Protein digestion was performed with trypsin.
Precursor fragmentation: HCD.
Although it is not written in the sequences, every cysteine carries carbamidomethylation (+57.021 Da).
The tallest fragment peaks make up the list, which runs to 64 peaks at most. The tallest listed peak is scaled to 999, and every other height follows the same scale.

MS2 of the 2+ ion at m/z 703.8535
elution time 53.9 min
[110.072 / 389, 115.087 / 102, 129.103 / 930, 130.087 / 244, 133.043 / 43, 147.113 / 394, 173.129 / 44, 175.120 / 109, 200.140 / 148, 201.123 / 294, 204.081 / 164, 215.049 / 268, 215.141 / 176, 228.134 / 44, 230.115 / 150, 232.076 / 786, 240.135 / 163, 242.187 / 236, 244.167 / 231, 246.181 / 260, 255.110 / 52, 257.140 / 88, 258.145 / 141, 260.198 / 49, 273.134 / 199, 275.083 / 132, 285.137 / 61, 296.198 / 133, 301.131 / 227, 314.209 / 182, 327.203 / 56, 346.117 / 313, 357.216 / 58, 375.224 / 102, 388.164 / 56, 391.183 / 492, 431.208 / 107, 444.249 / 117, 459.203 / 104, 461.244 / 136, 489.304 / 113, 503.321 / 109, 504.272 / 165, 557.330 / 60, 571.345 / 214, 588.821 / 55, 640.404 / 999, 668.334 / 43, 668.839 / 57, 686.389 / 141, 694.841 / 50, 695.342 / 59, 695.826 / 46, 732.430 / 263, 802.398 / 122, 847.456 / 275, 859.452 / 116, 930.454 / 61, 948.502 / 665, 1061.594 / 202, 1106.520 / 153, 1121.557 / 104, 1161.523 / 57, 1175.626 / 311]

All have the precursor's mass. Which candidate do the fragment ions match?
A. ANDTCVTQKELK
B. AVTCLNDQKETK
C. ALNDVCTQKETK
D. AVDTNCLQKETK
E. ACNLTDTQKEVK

The answer is E. Match counts for b and y ions: 3 for A, 2 for B, 2 for C, 3 for D and 14 for E.

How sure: 0.99
Fragment ions: {"129.103": "y1-H2O", "130.087": "y1-NH3", "133.043": "C(cam) immonium", "147.113": "y1", "204.081": "a2", "232.076": "b2", "246.181": "y2", "346.117": "b3", "357.216": "y3-H2O", "375.224": "y3", "388.164": "int(CNL)", "431.208": "a4", "459.203": "b4", "503.321": "y4", "668.334": "y11++", "668.839": "y11++ iso1", "694.841": "precursor-H2O++", "695.342": "precursor-NH3++", "732.430": "y6", "847.456": "y7", "948.502": "y8", "1061.594": "y9", "1161.523": "b10", "1175.626": "y10"}